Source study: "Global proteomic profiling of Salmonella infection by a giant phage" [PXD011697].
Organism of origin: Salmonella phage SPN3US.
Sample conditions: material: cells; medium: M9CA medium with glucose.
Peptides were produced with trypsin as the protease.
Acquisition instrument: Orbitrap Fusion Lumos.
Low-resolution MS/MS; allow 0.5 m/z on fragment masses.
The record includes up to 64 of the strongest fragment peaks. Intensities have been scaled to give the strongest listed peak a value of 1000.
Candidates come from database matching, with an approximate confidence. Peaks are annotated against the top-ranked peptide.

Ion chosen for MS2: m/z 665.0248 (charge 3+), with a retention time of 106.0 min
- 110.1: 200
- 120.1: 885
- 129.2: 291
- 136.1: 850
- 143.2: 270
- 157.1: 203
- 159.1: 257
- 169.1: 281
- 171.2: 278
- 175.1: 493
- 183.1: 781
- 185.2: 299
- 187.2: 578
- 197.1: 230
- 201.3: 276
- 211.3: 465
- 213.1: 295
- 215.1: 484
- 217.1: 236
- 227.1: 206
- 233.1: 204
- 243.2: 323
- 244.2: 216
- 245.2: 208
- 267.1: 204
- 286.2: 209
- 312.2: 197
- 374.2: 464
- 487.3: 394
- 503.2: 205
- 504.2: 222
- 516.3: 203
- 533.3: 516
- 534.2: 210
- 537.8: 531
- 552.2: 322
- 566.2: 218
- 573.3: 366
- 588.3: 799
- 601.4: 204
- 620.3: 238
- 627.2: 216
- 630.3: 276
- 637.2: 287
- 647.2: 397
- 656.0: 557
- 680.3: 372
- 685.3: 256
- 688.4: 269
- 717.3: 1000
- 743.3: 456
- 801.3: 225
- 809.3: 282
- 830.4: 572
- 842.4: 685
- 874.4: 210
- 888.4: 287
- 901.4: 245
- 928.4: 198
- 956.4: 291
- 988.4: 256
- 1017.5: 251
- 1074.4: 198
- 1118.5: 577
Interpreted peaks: -
Peptide call: not identified
Precursor neutral mass: 1992.053 Da